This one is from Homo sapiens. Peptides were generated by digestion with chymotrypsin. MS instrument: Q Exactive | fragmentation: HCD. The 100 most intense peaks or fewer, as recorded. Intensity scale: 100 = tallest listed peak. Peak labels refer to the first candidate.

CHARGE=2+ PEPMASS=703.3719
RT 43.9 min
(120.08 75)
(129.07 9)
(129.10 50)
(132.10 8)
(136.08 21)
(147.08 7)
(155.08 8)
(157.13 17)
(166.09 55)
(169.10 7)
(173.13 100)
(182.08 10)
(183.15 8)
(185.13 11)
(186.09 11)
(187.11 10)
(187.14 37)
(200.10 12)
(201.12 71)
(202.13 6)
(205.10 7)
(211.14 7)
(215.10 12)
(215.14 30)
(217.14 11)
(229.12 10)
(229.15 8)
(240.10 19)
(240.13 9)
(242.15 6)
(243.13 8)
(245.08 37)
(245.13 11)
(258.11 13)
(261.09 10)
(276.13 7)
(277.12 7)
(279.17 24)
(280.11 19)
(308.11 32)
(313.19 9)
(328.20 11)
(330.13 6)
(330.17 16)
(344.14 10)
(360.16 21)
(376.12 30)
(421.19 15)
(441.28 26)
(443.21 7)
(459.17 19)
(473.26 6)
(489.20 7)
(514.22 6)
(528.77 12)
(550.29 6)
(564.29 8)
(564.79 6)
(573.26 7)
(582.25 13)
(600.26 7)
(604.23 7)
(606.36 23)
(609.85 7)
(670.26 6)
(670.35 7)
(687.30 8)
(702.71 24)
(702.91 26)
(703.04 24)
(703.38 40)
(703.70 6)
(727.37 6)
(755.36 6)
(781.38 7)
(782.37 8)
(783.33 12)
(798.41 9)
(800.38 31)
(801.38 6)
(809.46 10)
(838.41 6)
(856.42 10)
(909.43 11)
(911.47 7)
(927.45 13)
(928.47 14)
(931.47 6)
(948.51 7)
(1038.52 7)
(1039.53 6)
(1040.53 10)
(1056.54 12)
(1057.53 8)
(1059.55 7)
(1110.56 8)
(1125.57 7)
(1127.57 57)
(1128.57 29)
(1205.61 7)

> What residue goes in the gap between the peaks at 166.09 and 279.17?
The residue mass of leucine or isoleucine (L/I) is 113.08, which matches the gap of 113.08.

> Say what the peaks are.
120.08,imm F
166.09,y1
173.13,a2
201.12,b2
202.13,b2 isotope
279.17,y2
313.19,int QAI
328.20,int KQA
330.17,b3
441.28,int IKQA
528.77,b9²⁺
564.29,b10²⁺
564.79,b10²⁺ isotope
573.26,b5
606.36,y5
670.26,b6-NH3
687.30,b6
782.37,b7-H2O
800.38,b7
801.38,b7 isotope
928.47,b8
948.51,y8
1038.52,b9-H2O
1039.53,b9-H2O isotope
1056.54,b9
1059.55,y9-NH3
1127.57,b10
1128.57,b10 isotope
1205.61,y10

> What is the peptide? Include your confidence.
SLEQDNIKQAIF
Chance of being right: 0.99

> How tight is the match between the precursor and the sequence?
The m/z should be 703.3697 in theory, so the error is +3.1 ppm.

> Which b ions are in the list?
b2, b3, b5, b6, b7, b8, b9 and b10.

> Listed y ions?
y1, y2, y5, y8 and y10.

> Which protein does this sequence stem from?
General transcription factor 3C polypeptide 3 (GTF3C3, Q9Y5Q9), residues 227 to 238.